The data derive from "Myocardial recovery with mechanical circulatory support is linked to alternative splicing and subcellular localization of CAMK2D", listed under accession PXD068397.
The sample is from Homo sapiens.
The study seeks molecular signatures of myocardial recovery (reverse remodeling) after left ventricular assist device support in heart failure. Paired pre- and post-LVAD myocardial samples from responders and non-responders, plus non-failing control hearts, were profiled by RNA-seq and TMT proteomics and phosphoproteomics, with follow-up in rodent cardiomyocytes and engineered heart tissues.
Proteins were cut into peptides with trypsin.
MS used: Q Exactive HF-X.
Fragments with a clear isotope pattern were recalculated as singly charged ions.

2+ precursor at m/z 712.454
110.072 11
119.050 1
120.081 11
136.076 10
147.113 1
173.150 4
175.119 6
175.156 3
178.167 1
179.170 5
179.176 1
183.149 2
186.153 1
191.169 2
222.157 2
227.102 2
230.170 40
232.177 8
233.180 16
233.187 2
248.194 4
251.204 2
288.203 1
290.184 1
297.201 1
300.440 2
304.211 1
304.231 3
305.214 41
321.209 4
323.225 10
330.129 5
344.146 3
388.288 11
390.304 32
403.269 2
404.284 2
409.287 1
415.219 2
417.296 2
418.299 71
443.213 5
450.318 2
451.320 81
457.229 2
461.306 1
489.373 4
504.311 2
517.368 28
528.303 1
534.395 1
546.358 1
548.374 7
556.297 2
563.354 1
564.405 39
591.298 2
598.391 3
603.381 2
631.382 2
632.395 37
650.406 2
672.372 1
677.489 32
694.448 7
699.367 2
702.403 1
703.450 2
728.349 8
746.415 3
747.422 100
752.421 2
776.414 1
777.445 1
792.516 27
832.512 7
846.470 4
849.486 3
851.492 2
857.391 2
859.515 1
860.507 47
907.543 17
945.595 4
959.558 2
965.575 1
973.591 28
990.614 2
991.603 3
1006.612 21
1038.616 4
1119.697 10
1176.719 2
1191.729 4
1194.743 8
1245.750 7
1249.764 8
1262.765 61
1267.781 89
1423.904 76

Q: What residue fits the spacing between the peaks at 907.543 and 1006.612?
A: Observed 99.069, residue mass 99.068, matched to valine (V).

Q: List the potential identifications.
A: (tmtpro)-LVDDILK(tmtpro), probability 99%

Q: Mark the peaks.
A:
mz,ion
451.32,y1
564.41,y2
677.49,y3
792.52,y4
907.54,y5
1006.61,y6
418.30,b1
517.37,b2
632.40,b3
747.42,b4
860.51,b5
973.59,b6
390.30,a1
489.37,a2
832.51,a5
945.60,a6
703.45,parent-H2O 2+
1423.90,parent
330.13,internal VDD
344.15,internal DDI
443.21,internal VDDI
457.23,internal DDIL
305.21,whole tag

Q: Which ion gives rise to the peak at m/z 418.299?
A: At m/z 418.299 the ion is b1, which denotes the first residue (L), charge 1+.